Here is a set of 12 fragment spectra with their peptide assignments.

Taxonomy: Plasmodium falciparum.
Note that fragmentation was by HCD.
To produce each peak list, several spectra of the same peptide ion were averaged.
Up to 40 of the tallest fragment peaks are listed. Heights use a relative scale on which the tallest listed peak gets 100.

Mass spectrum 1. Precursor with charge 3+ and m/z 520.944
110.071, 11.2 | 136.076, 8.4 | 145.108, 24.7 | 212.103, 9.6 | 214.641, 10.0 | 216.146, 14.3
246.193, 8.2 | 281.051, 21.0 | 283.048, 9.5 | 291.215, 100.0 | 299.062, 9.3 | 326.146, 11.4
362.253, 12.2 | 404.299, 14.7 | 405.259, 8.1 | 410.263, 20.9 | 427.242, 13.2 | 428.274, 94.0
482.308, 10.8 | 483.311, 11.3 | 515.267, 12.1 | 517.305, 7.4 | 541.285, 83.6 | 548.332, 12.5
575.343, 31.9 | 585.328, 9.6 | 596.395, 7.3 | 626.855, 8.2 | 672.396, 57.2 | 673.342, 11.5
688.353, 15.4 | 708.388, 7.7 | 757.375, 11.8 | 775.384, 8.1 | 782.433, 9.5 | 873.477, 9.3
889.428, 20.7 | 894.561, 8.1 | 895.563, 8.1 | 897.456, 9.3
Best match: [iTRAQ4plex]-APNNFSNPFHK[iTRAQ4plex] - 99%
Formula: C66[13C]6H105N19[15N]2O18
Interpreted peaks: y1 291.215, y2 428.274, y2^2+ 214.641, y3 575.343, y4 672.396, y6 873.477, y10^2+ 673.342, b1 216.146, b3 427.242, b4 541.285, b5 688.353, b6 775.384, b7 889.428, y2-18 410.263, b6-18 757.375, precursor-17^3+ 515.267, int(PN) 212.103, int(PNN) 326.146, imm. H 110.071, whole tag 145.108

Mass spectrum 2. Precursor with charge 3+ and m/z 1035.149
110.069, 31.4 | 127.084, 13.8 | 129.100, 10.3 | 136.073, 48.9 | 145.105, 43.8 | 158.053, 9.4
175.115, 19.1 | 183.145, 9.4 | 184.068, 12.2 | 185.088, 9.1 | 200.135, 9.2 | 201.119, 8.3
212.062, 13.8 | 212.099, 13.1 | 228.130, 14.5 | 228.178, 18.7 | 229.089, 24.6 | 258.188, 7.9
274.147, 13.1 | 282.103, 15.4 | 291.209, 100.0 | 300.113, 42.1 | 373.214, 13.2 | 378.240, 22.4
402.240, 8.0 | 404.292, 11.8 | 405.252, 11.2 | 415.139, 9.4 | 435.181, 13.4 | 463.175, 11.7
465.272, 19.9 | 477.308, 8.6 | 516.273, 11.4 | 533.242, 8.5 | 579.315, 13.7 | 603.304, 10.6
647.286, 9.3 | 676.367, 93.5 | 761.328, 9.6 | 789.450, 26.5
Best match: [iTRAQ4plex]-EVC[Carbamidomethyl]NNNNNNYDPSDYMLILPNSSK[iTRAQ4plex] - 90%
Formula: C125[13C]6H203N35[15N]2O46S2; Source protein: Eukaryotic translation initiation factor 2-alpha kinase PK4 (PK4, C6KTB8); Position in protein: 326-349
Interpreted peaks: y1 291.209, y2 378.240, y3 465.272, y4 579.315, y5 676.367, y6 789.450, b1 274.147, b2 373.214, b3 533.242, b4 647.286, b5 761.328, int(PS) 185.088, int(PN) 212.099, int(NN) 229.089, int(DPS-18) 282.103, int(DPS) 300.113, int(DPSD) 415.139, int(YDPS) 463.175, imm. Y 136.073, whole tag 145.105

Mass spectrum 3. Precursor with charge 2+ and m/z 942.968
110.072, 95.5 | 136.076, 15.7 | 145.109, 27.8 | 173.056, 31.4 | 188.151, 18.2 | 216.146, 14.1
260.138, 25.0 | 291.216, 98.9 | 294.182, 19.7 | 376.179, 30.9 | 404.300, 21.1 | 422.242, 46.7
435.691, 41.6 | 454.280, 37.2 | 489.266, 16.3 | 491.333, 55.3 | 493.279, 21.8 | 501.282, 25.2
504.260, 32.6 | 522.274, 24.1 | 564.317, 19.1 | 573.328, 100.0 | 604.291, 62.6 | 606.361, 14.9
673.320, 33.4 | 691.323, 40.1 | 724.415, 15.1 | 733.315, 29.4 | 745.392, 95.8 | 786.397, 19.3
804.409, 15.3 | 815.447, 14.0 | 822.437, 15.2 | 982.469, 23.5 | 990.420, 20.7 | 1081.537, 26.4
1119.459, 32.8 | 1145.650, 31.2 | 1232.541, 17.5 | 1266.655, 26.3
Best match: [iTRAQ4plex]-AC[Carbamidomethyl]LDSIVC[Carbamidomethyl]SEDSLK[iTRAQ4plex] - 99%
Formula: C72[13C]6H133N19[15N]2O28S2
Interpreted peaks: y1 291.216, y2 404.300, y3 491.333, y4 606.361, y6 822.437, y7 982.469, y8 1081.537, b1 216.146, b2 376.179, b3 489.266, b4 604.291, b5 691.323, b6 804.409, b6-18 786.397, a1 188.151, whole tag 145.109

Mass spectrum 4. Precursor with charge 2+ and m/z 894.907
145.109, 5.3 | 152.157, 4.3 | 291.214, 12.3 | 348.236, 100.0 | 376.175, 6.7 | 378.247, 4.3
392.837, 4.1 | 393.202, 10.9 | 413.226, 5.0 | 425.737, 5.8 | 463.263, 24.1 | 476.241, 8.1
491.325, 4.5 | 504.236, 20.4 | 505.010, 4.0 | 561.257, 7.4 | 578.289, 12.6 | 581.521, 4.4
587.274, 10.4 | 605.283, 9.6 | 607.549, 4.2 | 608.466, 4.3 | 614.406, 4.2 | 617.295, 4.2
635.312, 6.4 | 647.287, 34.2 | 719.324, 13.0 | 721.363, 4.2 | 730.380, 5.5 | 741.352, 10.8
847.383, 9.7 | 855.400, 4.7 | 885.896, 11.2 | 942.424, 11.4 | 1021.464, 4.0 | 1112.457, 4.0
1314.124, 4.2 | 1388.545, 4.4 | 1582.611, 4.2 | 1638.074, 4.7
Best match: [iTRAQ4plex]-AC[Carbamidomethyl]QTNQSNYDDGK[iTRAQ4plex] - 99%
Formula: C66[13C]6H113N21[15N]2O28S
Interpreted peaks: y1 291.214, y2 348.236, y3 463.263, y4 578.289, y5 741.352, y6 855.400, y7 942.424, b2 376.175, b3 504.236, b4 605.283, b5 719.324, b6 847.383, b4-18 587.274, a3 476.241, precursor-18^2+ 885.896, whole tag 145.109

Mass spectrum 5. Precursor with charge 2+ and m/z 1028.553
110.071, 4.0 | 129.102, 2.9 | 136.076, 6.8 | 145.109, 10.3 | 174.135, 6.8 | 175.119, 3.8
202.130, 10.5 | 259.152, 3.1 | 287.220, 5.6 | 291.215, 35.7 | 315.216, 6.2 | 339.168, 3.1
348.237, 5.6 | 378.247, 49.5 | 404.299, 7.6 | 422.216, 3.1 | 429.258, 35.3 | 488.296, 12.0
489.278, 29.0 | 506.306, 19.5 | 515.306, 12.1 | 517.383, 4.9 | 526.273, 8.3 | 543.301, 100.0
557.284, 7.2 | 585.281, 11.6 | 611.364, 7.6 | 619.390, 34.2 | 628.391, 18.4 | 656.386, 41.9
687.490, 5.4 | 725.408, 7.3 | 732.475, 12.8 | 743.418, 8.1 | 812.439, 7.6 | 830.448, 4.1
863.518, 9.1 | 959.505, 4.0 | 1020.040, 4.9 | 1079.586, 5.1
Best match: [iTRAQ4plex]-GLNNISSFSEMLLQSK[iTRAQ4plex] - 99%
Formula: C84[13C]6H150N22[15N]2O28S; Source protein: ATPase ASNA1 homolog (PFD0725c, Q8I1T8); Position in protein: 355-370
Interpreted peaks: y1 291.215, y2 378.247, y3 506.306, y4 619.390, y5 732.475, y6 863.518, y8 1079.586, b1 202.130, b2 315.216, b3 429.258, b4 543.301, b5 656.386, b6 743.418, b7 830.448, y3-18 488.296, y3-17 489.278, b4-17 526.273, b6-18 725.408, b7-18 812.439, b8-18 959.505, a1 174.135, a2 287.220, a4 515.306, a5 628.391, precursor-17^2+ 1020.040, whole tag 145.109

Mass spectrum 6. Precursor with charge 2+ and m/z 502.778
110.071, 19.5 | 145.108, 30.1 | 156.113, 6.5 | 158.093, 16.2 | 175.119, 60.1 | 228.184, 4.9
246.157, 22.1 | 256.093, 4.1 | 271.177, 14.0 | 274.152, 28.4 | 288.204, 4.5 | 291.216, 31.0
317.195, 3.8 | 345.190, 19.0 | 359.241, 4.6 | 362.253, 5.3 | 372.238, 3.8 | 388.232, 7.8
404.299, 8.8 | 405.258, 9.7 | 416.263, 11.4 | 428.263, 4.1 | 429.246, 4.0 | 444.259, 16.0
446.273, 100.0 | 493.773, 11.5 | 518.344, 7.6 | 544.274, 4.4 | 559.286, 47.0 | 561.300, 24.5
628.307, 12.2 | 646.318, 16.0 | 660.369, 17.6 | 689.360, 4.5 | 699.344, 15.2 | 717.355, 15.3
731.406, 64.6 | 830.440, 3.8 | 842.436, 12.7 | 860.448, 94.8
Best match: [iTRAQ4plex]-EAVDSALR - 99%
Formula: C39[13C]3H73N12[15N]O15
Interpreted peaks: y1 175.119, y2 288.204, y3 359.241, y4 446.273, y5 561.300, y6 660.369, y7 731.406, b1 274.152, b2 345.190, b3 444.259, b4 559.286, b5 646.318, b6 717.355, b7 830.440, y1-17 158.093, y2-17 271.177, y4-18 428.263, y4-17 429.246, y5-17 544.274, b5-18 628.307, b6-18 699.344, a1 246.157, a2 317.195, a3 416.263, a6 689.360, precursor-18^2+ 493.773, whole tag 145.108

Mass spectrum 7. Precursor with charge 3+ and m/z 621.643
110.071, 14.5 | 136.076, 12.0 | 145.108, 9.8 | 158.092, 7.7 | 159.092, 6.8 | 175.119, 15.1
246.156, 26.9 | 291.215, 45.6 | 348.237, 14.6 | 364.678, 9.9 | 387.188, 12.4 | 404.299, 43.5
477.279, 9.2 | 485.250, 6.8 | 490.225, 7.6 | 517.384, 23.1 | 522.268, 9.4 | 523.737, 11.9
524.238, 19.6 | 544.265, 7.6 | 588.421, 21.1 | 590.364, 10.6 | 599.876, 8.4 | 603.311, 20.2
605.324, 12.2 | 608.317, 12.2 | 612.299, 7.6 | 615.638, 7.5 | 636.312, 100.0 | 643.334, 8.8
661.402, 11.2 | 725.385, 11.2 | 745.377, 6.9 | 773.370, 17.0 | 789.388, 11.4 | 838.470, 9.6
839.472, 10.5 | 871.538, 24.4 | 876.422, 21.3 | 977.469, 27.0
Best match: [iTRAQ4plex]-ETFNHLTSWLEDAR - 99%
Formula: C80[13C]3H123N22[15N]O26
Interpreted peaks: y1 175.119, y2 246.156, y4 490.225, y5 603.311, y6 789.388, y7 876.422, y8 977.469, b3 522.268, b4 636.312, b5 773.370, b5^2+ 387.188, y1-17 158.092, b7-18^2+ 485.250, a4 608.317, a5 745.377, precursor-18^3+ 615.638, imm. H 110.071, imm. W 159.092, whole tag 145.108

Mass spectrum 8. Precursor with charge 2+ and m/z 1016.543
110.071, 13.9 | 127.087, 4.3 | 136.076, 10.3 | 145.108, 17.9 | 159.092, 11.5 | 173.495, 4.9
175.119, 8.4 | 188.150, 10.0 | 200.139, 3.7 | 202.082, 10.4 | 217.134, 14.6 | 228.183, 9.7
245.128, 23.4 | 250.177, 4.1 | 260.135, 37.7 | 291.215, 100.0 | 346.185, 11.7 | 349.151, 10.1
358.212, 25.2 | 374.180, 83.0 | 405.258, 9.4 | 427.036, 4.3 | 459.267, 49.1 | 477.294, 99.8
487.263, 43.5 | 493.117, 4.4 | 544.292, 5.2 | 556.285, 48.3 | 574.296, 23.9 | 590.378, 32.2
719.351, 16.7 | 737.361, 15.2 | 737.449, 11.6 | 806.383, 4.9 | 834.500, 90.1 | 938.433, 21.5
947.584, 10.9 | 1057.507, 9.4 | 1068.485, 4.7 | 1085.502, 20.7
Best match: [iTRAQ4plex]-DNISYSNFLPFLWK[iTRAQ4plex] - 99%
Formula: C93[13C]6H142N20[15N]2O24
Interpreted peaks: y1 291.215, y2 477.294, y3 590.378, y4 737.449, y5 834.500, y6 947.584, b1 260.135, b2 374.180, b3 487.263, b4 574.296, b5 737.361, b7 938.433, b8 1085.502, b4-18 556.285, b5-18 719.351, b6-18 806.383, b8-17 1068.485, a2 346.185, a3 459.267, a8 1057.507, int(SN) 202.082, int(PF-28) 217.134, int(PF) 245.128, int(SNF) 349.151, int(FLP) 358.212, int(PFLW) 544.292, imm. Y 136.076, imm. W 159.092, whole tag 145.108

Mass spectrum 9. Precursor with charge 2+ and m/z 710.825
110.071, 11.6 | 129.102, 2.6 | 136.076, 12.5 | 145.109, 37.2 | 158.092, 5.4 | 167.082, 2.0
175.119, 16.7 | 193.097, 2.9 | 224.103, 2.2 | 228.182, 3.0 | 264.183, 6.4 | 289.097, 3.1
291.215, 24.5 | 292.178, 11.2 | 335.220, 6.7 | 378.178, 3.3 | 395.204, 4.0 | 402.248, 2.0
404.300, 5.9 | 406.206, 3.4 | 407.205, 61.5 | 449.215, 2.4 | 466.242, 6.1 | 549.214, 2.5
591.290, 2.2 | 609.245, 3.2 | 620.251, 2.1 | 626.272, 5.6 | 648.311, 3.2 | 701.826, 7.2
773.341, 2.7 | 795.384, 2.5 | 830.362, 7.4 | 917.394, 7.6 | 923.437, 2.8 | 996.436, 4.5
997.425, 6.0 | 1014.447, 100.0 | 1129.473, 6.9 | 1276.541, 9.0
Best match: [iTRAQ4plex]-FDPSGFC[Carbamidomethyl]AGYR - 99%
Formula: C61[13C]3H89N16[15N]O18S
Interpreted peaks: y1 175.119, y3 395.204, y4 466.242, y5 626.272, y6 773.341, y7 830.362, y8 917.394, y9 1014.447, y10 1129.473, b1 292.178, b2 407.205, b4 591.290, b5 648.311, b6 795.384, y1-17 158.092, y3-17 378.178, y4-17 449.215, y5-17 609.245, y9-18 996.436, y9-17 997.425, a1 264.183, precursor-18^2+ 701.826, int(C[Carbamidomethyl]AG) 289.097, int(PSGFC[Carbamidomethyl]) 549.214, int(PSGFC[Carbamidomethyl]A) 620.251, imm. Y 136.076, whole tag 145.109

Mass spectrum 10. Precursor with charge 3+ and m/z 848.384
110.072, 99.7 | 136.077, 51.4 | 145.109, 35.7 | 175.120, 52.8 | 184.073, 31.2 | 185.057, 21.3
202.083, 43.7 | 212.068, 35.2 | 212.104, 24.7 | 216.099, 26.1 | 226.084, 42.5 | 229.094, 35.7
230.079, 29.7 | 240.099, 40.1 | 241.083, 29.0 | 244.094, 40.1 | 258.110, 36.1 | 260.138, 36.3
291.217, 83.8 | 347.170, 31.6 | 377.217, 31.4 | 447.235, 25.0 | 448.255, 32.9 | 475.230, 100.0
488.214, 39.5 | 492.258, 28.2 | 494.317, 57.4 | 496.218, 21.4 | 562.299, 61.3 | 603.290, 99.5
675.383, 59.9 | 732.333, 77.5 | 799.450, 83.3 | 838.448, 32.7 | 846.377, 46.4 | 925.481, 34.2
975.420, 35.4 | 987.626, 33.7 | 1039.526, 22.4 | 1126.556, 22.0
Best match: [iTRAQ4plex]-DSQQENEQEANSNSYLNATTR - 99%
Formula: C98[13C]3H159N32[15N]O44
Interpreted peaks: y1 175.120, y3 377.217, y4 448.255, y5 562.299, y6 675.383, y7 838.448, y8 925.481, y9 1039.526, y10 1126.556, b1 260.138, b2 347.170, b3 475.230, b4 603.290, b5 732.333, b6 846.377, b7 975.420, a3 447.235, int(NS-18) 184.073, int(NS) 202.083, int(SQ) 216.099, int(EN-18) 226.084, int(QE-18) 240.099, int(EN) 244.094, int(QE) 258.110, imm. Y 136.077, whole tag 145.109

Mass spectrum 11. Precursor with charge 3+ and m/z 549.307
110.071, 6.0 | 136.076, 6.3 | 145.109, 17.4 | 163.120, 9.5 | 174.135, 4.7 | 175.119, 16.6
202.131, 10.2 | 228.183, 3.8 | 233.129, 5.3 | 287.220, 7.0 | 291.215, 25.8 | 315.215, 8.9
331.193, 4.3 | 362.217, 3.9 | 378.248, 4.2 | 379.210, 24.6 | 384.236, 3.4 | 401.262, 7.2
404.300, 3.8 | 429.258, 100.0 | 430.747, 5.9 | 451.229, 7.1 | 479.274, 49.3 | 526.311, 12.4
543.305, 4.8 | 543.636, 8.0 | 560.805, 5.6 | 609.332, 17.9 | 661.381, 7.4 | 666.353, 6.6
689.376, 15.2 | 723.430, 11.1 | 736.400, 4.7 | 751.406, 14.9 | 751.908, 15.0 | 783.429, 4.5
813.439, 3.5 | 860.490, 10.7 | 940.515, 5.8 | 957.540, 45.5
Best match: [iTRAQ4plex]-GINPYPHK[iTRAQ4plex]FER - 99%
Formula: C71[13C]6H116N20[15N]2O18
Interpreted peaks: y1 175.119, y3 451.229, y4 723.430, y4^2+ 362.217, y5 860.490, y5^2+ 430.747, y6 957.540, y6^2+ 479.274, y7^2+ 560.805, y8^2+ 609.332, y9^2+ 666.353, b1 202.131, b2 315.215, b3 429.258, b4 526.311, b5 689.376, b10^2+ 736.400, y6-17 940.515, a1 174.135, a2 287.220, a3 401.262, a5 661.381, precursor-18^3+ 543.305, precursor-17^3+ 543.636, int(PHK[iTRAQ4plex]FE) 783.429, imm. H 110.071, imm. Y 136.076, whole tag 145.109

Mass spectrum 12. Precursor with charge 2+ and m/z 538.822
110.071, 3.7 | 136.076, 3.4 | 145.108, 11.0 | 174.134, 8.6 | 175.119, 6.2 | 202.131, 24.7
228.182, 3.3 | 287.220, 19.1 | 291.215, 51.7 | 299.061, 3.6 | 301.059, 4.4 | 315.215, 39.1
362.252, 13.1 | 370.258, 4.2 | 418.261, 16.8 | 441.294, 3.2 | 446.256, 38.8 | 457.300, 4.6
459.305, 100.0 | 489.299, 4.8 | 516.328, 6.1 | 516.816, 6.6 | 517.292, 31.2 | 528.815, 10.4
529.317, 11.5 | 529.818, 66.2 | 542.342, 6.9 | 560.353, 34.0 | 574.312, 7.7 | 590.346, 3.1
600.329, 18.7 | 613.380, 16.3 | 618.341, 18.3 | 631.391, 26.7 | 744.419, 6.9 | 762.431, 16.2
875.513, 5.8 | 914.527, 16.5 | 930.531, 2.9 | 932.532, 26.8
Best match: [iTRAQ4plex]-GLMATPAK[iTRAQ4plex] - 99%
Formula: C42[13C]6H85N11[15N]2O12S
Interpreted peaks: y1 291.215, y2 362.252, y3 459.305, y4 560.353, y5 631.391, y6 762.431, y7 875.513, b1 202.131, b2 315.215, b3 446.256, b4 517.292, b5 618.341, y3-18 441.294, y4-18 542.342, y5-18 613.380, y6-18 744.419, b5-18 600.329, a1 174.134, a2 287.220, a3 418.261, a4 489.299, a5 590.346, precursor-18^2+ 529.818, whole tag 145.108